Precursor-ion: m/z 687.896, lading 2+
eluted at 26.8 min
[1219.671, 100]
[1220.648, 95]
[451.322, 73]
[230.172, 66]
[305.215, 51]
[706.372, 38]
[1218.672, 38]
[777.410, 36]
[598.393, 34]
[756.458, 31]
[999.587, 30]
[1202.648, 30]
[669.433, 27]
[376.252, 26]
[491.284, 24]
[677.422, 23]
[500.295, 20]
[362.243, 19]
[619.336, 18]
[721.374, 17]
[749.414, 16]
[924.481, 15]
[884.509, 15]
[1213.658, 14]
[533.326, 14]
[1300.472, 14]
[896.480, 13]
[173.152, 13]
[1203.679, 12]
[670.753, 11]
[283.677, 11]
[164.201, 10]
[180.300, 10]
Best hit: (tmtpro)-GEQSAFK(tmtpro) (very likely, 90%)
Mods: a TMTpro tag on the N-terminus and a TMTpro tag on K7; Molecular formula: C49[13C]14H101N11[15N]4O18; Calculated mass: 1373.7800 Da; Explained intensity: 43%; From protein: Trafficking protein particle complex subunit 14 (Trappc14, Q3UTZ3); Protein positions: 204-210; Protein's organism: Mus musculus
Peak identities:
305.215: intact tag
362.243: b1
451.322: y1
491.284: b2
598.393: y2
619.336: b3
669.433: y3
706.372: b4
749.414: a5
756.458: y4
777.410: b5
884.509: y5
896.480: a6
924.481: b6

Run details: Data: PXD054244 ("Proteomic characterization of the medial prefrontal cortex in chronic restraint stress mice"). Sample organism: Mus musculus. Sample details: material: medial prefrontal cortex. Protein cleavage by trypsin. Tandem mass spectra were obtained on Orbitrap Fusion Lumos.